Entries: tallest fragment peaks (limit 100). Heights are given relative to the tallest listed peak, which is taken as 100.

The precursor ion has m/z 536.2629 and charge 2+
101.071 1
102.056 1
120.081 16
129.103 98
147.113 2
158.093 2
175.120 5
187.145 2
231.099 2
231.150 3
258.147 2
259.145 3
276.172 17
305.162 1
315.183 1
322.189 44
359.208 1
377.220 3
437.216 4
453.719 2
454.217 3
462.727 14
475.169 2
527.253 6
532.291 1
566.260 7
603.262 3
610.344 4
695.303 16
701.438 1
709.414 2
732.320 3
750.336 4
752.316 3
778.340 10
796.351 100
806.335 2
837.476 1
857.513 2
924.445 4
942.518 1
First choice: FKTEEDFR (prob. 99%)
Modifications: none
Elemental formula: C48H70N12O16
Calculated mass: 1070.5033 Da
Precursor error: +7.4 ppm
Protein: Hdr-like menaquinol oxidoreductase iron-sulfur subunit 1 (DEACI_0675, A0A8S0XAK9)
Protein positions: 66-73
Ion assignments: 796.351: y6, 322.189: y2, 276.172: b2, 120.081: F immonium, 695.303: y5, 462.727: y7 2+, 778.340: y6-H2O, 566.260: y4, 527.253: p-H2O 2+, 175.120: y1, 924.445: y7, 750.336: b6, 437.216: y3, 377.220: b3, 454.217: y7-NH3 2+, 259.145: b2-NH3, 732.320: b6-H2O, 453.719: y7-H2O 2+, 475.169: internal TEED, 231.099: internal TE, 158.093: y1-NH3, 305.162: y2-NH3, 102.056: E immonium, 359.208: b3-H2O

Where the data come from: Species of origin: Acididesulfobacillus acetoxydans. Sample conditions: strain: DSM 29876; material: cells; medium: anoxic basal medium with glycerol and yeast extract; time: mid-exponential phase; treatment: nitrate as electron acceptor (20 mM nitrate). The digesting enzyme was trypsin. The instrument in this experiment was Orbitrap Exploris 480; ions were fragmented by HCD.